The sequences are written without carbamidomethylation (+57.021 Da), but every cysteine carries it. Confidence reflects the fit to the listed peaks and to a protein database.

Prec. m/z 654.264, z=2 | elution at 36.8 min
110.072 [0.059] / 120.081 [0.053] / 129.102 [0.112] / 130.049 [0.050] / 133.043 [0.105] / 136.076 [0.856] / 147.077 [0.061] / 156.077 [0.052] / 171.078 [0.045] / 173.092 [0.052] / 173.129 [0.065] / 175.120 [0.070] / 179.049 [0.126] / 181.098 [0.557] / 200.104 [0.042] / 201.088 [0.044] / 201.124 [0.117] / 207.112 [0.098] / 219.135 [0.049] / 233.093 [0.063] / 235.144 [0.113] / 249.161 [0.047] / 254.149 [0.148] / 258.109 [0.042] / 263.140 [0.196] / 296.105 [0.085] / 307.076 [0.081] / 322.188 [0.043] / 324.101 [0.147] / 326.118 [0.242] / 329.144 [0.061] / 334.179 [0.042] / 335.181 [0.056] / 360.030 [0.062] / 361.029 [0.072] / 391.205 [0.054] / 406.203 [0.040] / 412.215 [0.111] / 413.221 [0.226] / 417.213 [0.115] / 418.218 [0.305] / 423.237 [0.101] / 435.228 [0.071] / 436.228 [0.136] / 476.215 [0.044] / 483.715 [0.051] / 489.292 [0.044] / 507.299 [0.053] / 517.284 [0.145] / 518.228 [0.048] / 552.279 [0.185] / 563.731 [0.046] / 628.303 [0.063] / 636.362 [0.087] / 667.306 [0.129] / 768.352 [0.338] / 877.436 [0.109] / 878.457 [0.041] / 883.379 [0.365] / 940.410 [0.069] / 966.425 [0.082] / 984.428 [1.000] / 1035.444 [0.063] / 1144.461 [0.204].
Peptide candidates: {"YCTDTDETFR": "almost certain"}
Modifications: only the fixed ones; Formula: C54H78N14O22S; Calculated monoisotopic mass: 1306.5136 Da; Share of listed intensity explained: 46%; From protein: Xaa-Pro dipeptidase (pepd, Q7SXT5); Protein positions: 58-67; Observed mass: 1306.513 Da; Residues whose order the peaks leave open: none
Annotated peaks: 120.081 is immonium F, 133.043 is immonium C(cam), 136.076 is immonium Y, 175.120 is y1, 296.105 is a2, 322.188 is y2, 324.101 is b2, 423.237 is y3, 483.715 is y8-18(2+), 552.279 is y4, 563.731 is y9-18(2+), 667.306 is y5, 768.352 is y6, 883.379 is y7, 966.425 is y8-18, 984.428 is y8, 1144.461 is y9

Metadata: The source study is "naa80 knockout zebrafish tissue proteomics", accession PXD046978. The biological material was derived from Danio rerio. Zebrafish carrying CRISPR knockout alleles of naa80, the actin N-terminal acetyltransferase, were used to test whether Naa80 acetylates actins in vivo. Skeletal muscle, heart and gut from wild-type, heterozygous and homozygous (two allele) adult fish were analysed by shotgun proteomics to read actin N-terminal acetylation status. Tissue lysis in NP-40 buffer, reduction/alkylation, protein aggregation capture on magnetic beads, trypsin/LysC digestion, C18 desalting; nanoLC 50 cm C18, 195 min gradient, Orbitrap Exploris 480 DDA Top15 HCD. Sample conditions: material: gut; genotype: wild type. Protease for the digest: trypsin. Run on Orbitrap Exploris 480, fragmented with HCD.